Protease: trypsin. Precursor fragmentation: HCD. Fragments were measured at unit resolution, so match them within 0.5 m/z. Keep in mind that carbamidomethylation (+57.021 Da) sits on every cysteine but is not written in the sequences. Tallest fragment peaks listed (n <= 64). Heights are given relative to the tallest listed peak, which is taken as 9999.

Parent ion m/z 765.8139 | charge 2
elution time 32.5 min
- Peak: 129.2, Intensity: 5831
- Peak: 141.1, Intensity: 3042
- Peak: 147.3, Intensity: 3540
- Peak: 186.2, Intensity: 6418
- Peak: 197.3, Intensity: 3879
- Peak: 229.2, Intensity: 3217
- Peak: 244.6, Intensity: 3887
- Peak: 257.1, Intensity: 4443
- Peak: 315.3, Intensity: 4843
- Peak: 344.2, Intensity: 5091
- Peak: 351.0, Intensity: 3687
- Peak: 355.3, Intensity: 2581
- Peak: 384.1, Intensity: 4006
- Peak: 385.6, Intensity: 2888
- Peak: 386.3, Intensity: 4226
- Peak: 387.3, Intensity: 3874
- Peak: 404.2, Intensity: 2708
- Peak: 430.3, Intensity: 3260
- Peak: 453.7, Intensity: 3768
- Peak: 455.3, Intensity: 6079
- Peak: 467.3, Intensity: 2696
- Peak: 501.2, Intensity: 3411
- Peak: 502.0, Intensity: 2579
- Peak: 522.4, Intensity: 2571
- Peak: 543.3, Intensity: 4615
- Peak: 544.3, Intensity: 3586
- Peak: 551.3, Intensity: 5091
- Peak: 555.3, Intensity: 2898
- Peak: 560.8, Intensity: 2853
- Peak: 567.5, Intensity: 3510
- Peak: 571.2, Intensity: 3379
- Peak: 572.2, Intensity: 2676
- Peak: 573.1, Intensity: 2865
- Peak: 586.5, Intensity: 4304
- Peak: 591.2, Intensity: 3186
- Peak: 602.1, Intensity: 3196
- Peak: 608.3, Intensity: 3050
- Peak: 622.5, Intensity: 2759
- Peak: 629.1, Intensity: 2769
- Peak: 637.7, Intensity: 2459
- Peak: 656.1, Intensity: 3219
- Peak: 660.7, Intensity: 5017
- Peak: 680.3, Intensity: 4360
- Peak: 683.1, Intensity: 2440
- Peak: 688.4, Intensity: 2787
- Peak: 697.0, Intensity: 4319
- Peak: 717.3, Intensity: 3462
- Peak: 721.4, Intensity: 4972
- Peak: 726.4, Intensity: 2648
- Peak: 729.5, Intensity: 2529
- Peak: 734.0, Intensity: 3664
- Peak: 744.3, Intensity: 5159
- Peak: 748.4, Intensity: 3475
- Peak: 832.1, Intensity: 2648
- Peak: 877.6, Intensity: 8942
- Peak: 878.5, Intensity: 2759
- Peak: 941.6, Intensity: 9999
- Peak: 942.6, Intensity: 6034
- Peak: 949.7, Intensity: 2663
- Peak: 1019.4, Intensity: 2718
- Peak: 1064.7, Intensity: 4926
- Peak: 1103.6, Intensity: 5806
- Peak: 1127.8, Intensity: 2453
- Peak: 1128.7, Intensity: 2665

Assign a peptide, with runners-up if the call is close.
AGGAM(+15.99)DAFNEM(+15.99)EQK
Match confidence: 0.99

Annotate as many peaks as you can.
ion	m/z
y1+	147.3
y4+	551.3
y5+	680.3
y7+	941.6
y10++	637.7
b2+	129.2
b3+	186.2
b4+	257.1
y9-H2O++	555.3
b6-H2O+	501.2
b5-H2O+ or y3-H2O+	386.3
b5+ or y3+	404.2
y7+ iso1	942.6

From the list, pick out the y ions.
y1, y4, y5, y7 and y10.

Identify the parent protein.
Phage shock protein A homolog (DR_1473, Q9RUB7), residues 161 to 174.

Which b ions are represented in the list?
b2, b3 and b4.